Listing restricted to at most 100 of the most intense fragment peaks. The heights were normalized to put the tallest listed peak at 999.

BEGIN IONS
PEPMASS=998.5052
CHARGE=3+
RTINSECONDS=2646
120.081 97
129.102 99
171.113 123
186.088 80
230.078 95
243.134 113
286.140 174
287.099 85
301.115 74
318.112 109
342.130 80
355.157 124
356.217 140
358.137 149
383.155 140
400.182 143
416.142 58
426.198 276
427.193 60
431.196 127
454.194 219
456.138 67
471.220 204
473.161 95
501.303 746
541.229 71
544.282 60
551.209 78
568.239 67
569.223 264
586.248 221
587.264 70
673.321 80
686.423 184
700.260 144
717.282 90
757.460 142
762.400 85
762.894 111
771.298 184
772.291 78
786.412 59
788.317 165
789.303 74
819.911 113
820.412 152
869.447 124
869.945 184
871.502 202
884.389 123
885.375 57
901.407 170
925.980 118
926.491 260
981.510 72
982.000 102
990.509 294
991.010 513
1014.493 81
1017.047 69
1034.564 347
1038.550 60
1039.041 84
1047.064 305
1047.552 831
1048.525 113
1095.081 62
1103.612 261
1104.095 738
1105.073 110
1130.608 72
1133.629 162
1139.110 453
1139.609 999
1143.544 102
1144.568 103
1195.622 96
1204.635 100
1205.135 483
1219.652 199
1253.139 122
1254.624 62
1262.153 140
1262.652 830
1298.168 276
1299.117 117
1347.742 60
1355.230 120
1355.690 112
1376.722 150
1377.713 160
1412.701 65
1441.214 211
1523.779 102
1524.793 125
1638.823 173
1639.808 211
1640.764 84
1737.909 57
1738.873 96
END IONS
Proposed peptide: LGDNADMALIELVDFNEVYNAGKPKEK - secure
Mods: none; Formula: C132H209N33O44S; Precursor error: +2.9 ppm; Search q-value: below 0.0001; From protein: Large ribosomal subunit protein bL17 (rplQ, F0RF19); Location: 111-137; Organism: Cellulophaga lytica; Order taken from the database: L1-G2, N16-E17, G22-K23, P24-K27
Assigned peaks:
501.303,y4
686.423,y6
757.460,y7
871.502,y8
1034.564,y9
1133.629,y10
1376.722,y12
1523.779,y13
762.400,y13^2
1638.823,y14
819.911,y14^2
1737.909,y15
869.447,y15^2
925.980,y16^2
990.509,y17^2
1047.064,y18^2
1139.110,y20^2
1204.635,y21^2
1262.153,y22^2
171.113,b2
286.140,b3
400.182,b4
471.220,b5
586.248,b6
717.282,b7
788.317,b8
901.407,b9
1014.493,b10
1143.544,b11
1355.690,b13
129.102,y1-H2O
981.510,y17-H2O^2
982.000,y17-NH3^2
1038.550,y18-NH3^2
1095.081,y19-NH3^2
1130.608,y20-NH3^2
1195.622,y21-H2O^2
1253.139,y22-H2O^2
383.155,b4-NH3
454.194,b5-NH3
568.239,b6-H2O
569.223,b6-NH3
700.260,b7-NH3
771.298,b8-NH3
884.389,b9-NH3
186.088,int NA
230.078,int DN
243.134,int IE
287.099,int GDN
301.115,int DNA
318.112,int ADM
356.217,int LIE
358.137,int GDNA
416.142,int DNAD
431.196,int DMAL
120.081,immonium F
820.412,y14^2 iso1
869.945,y15^2 iso1
991.010,y17^2 iso1
1139.609,y20^2 iso1
1524.793,y13 iso1

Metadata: The study's record names Cellulophaga lytica and Pseudosulfitobacter pseudonitzschiae. The sample: material: cells from agar colonies; medium: RMAR agar (1.2% agar). The proteins underwent trypsin digestion. Fragmentation by HCD; spectra measured on Orbitrap Exploris 480.